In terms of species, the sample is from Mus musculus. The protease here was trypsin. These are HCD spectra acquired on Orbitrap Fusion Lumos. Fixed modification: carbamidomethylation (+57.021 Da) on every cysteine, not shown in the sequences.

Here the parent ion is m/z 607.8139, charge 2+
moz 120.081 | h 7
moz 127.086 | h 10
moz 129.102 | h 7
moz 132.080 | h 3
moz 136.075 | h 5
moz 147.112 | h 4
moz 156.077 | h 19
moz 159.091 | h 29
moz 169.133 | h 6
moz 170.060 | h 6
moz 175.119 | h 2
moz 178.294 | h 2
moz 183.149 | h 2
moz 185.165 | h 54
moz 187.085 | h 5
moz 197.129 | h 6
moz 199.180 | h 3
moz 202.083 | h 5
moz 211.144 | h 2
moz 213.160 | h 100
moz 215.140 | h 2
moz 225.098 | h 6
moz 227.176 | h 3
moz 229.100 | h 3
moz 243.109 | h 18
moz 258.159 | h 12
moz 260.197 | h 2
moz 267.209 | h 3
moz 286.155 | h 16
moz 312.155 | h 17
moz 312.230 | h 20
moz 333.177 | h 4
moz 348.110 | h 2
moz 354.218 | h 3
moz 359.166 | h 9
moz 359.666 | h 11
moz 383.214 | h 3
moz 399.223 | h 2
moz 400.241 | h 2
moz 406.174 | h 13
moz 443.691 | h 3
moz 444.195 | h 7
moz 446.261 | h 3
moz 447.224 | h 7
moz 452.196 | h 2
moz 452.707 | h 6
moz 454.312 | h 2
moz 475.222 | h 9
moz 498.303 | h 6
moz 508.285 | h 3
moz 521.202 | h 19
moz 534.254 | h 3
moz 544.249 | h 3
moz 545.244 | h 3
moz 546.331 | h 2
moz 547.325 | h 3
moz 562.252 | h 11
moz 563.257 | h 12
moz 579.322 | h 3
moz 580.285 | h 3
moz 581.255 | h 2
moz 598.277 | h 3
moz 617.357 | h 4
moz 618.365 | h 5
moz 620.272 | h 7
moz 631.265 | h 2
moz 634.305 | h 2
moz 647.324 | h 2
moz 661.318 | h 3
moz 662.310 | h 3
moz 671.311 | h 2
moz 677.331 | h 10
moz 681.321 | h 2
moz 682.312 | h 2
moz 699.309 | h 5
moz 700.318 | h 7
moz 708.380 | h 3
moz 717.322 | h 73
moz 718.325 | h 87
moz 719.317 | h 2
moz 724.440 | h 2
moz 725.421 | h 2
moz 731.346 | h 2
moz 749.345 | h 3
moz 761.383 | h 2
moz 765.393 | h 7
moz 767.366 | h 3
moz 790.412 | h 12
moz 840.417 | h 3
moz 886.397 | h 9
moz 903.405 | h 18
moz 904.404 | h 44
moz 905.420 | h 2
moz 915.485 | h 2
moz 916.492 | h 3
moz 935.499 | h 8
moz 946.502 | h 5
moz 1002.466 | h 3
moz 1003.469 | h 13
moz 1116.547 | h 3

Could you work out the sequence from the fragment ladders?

The uncharged mass of the precursor at m/z 607.8139 (2+) is 1213.613 Da.

From the C-terminus, the y series, with water plus one proton (19.018) as its origin:
y1 156.077: +137.059 = H
y2 243.109: +87.032 = S
y3 406.174: +163.065 = Y
y4 521.202: +115.028 = D
y5 620.272: +99.070 = V
y6 717.322: +97.050 = P
y7 903.405: +186.083 = W
y8 1002.466: +99.061 = V
The gap from the last y ion to the whole peptide (MH+) is 212.15, which corresponds to tentatively L/I + V, order unknown

b series, reading in from the N-terminus, initial value a proton (1.007):
b2 213.160: +212.153 = tentatively L/I + V, order unknown
b3 312.230: +99.070 = V
b4 498.303: +186.073 = W

These steps get as far as [212.153]VWPVDYSH, leaving the gaps open.

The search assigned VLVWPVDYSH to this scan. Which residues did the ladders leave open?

VL accounts for the 212.153 gap (calc. 212.152).
Its calculated mass is 1213.613 Da, and the precursor gives 1213.613.

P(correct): 0.99
Fragment assignments: 213.160 (b2) | 717.322 (y6) | 185.165 (a2) | 159.091 (imm(W)) | 312.230 (b3) | 156.077 (y1) | 521.202 (y4) | 243.109 (y2) | 903.405 (y7) | 312.155 (internal PVD) | 286.155 (internal VW) | 406.174 (y3) | 258.159 (internal VW-CO) | 562.252 (internal PVDYS) | 359.166 (y6^2+) | 475.222 (internal PVDY) | 620.272 (y5) | 169.133 (internal PV-CO) | 498.303 (b4) | 225.098 (y2-H2O) | 197.129 (internal PV) | 136.075 (imm(Y)) | 699.309 (y6-H2O) | 1002.466 (y8) | 452.196 (y7^2+)